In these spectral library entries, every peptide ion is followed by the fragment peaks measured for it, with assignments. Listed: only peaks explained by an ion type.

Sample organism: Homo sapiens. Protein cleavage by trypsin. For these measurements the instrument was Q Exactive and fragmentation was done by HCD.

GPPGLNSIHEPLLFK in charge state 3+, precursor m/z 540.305
120.081 304 imm. F
127.087 999 a2+
129.103 261 y1-H2O+
130.087 151 y1-NH3+
143.119 38 int. GL-CO
147.113 258 y1+
155.082 609 b2+
171.114 33 int. GL
183.114 30 int. SI-H2O
183.150 36 int. PL-CO
201.124 192 int. SI
211.145 36 int. PL
228.135 36 int. LN
268.167 72 int. PGL
276.171 33 y2-H2O+
294.182 263 y2+
324.230 31 int. PLL
382.210 74 int. PGLN
407.266 72 y3+
467.225 41 int. SIHE
521.302 35 y14+++
590.333 32 y10-H2O++
599.337 37 y10++
599.838 39 y10++ 13C
617.405 222 y5+
655.875 32 y11++
684.391 107 y12++
724.408 59 y13-NH3++
732.916 581 y13++
746.445 60 y6+
883.506 163 y7+
996.589 31 y8+
1083.621 44 y9+
1197.669 57 y10+
Reliability: 99%

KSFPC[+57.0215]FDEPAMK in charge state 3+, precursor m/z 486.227
120.081 999 imm. F
129.103 346 y1-H2O+
130.087 179 y1-NH3+
133.044 153 imm. C(cam)
147.113 293 y1+
278.155 139 y2+
349.192 63 y3+
363.203 200 b3+
446.245 424 y4+
460.256 84 b4+
520.187 77 int. PC[+57.0215]FD
557.278 112 y5-H2O+
575.288 118 y5+
620.287 132 b5+
690.315 217 y6+
837.383 178 y7+
Reliability: 99%

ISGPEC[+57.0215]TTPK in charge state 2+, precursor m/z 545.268
129.103 397 y1-H2O+
130.087 135 y1-NH3+
147.113 265 y1+
173.129 655 a2+
201.124 401 b2+
240.135 994 b3-H2O+
244.166 410 y2+
258.146 91 b3+
284.125 107 int. GPE
337.188 90 b4-H2O+
345.215 142 y3+
387.134 137 int. PEC[+57.0215]
416.698 724 y7++
445.209 355 y8++
446.262 101 y4+
488.723 78 y9++
606.294 244 y5+
735.337 283 y6+
832.389 234 y7+
889.411 821 y8+
958.434 79 y9-H2O+
976.443 999 y9+
Reliability: 99%

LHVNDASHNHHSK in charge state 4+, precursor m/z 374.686
129.103 999 y1-H2O+
130.087 296 y1-NH3+
147.113 476 y1+
186.106 84 y3++
216.135 52 y2-H2O+
223.157 53 a2+
234.145 178 y2+
251.151 452 b2+
350.219 81 b3+
353.195 58 y3-H2O+
371.182 61 y6-H2O++
380.188 79 y6++
414.699 58 y7-H2O++
423.704 205 y7++
579.293 97 b5+
Reliability: 99%

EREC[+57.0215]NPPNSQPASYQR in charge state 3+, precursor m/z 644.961
141.103 49 int. PA-CO
169.098 78 int. PA
175.120 89 y1+
216.099 42 int. SQ
309.157 87 int. NPP
345.138 53 b5++
361.186 229 y6++
393.665 55 b6++
396.189 56 int. PPNS
416.211 30 y7-H2O++
499.214 29 b8++
524.249 66 int. PPNSQ
542.731 59 b9++
553.275 112 y4+
575.225 41 b4+
614.294 51 y11-NH3++
622.806 142 y11++
624.312 104 y5+
661.274 58 a5+
671.260 80 b5-H2O+
672.243 65 b5-NH3+
689.269 661 b5+
704.339 28 y6-NH3+
721.365 999 y6+
786.321 34 b6+
832.396 31 y7-NH3+
849.426 44 y7+
936.454 73 y8+
997.412 42 b8+
1050.501 39 y9+
1084.450 33 b9+
1147.555 50 y10+
1184.514 35 a10+
1212.511 70 b10+
Reliability: 99%

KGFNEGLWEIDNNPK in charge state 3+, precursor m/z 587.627
120.081 91 imm. F
129.103 174 y1-H2O+
130.087 63 y1-NH3+
147.113 132 y1+
158.093 53 b3-H2O++
159.092 999 imm. W
215.140 308 int. EI-CO
226.156 56 y2-H2O+
243.135 53 int. EI
244.166 343 y2+
316.130 114 int. WE
341.183 63 y3-NH3+
358.209 80 y3+
455.227 57 y4-NH3+
457.206 49 int. IDNN
472.253 286 y4+
570.253 51 y5-NH3+
576.279 65 b5+
633.299 182 b6+
700.365 611 y6+
718.391 94 a7+
728.378 61 b7-H2O+
729.364 98 b7-NH3+
746.385 789 b7+
811.400 112 y7-H2O+
829.408 406 y7+
932.462 238 b8+
1015.487 109 y8+
1061.508 155 b9+
Reliability: 99%